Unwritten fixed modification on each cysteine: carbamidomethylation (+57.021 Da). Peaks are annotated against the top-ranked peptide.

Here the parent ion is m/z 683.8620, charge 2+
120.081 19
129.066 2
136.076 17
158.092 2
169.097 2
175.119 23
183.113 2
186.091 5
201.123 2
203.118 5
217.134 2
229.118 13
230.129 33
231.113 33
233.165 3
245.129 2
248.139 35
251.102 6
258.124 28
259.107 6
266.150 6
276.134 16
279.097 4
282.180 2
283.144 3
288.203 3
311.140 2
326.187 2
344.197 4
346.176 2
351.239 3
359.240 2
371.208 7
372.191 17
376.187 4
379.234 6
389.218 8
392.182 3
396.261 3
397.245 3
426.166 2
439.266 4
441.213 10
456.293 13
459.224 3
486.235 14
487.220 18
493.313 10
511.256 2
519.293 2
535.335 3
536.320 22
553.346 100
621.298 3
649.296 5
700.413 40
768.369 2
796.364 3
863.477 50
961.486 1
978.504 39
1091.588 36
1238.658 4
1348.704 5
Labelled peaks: y1 +R (175.119), y2 +I (288.203), y3 +A (359.240), y4 +P (456.293), y5 +P (553.346), y6 +F (700.413), y7 +Y (863.477), y8 +D (978.504), y9 +L (1091.588), y10 +F (1238.658), b2 +QF (276.134), b3 +L (389.218), y1-NH3 (158.092), y4-NH3 (439.266), y5-NH3 (536.320), y8-NH3 (961.486), b2-H2O (258.124), b2-NH3 (259.107), b3-H2O (371.208), b3-NH3 (372.191), b4-H2O (486.235), b4-NH3 (487.220), b5-H2O (649.296), b6-H2O (796.364), a2 (248.139), PA internal (169.097), LD-CO internal (201.123), FP-CO internal (217.134), LD internal (229.118), FP internal (245.129), DY-CO internal (251.102), PPA internal (266.150), DY internal (279.097), PAI internal (282.180), YF-CO internal (283.144), YF internal (311.140), FLD internal (376.187), PPAI internal (379.234), LDY internal (392.182), DYF internal (426.166), immonium F (120.081), immonium Y (136.076)
Top candidate: QFLDYFPPAIR (99%)
Error: +1.0 ppm; Cleavages seen: 10 of 10; From protein: Gelsolin-like isoform X1 (LOC118281011, A0A9R0F2N5); Position in protein: 105-115

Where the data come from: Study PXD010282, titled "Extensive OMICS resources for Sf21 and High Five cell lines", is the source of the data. The study covers Spodoptera frugiperda and Trichoplusia ni. Recorded for this sample: strain: Sf21; material: cells; extract: tryptic peptides, high pH reversed-phase prefractionated; method: MaxQuant Andromeda peak list, HCD FTMS. Digestion protease: trypsin. Fragment m/z values are singly charged equivalents where a charge could be assigned, and as recorded otherwise.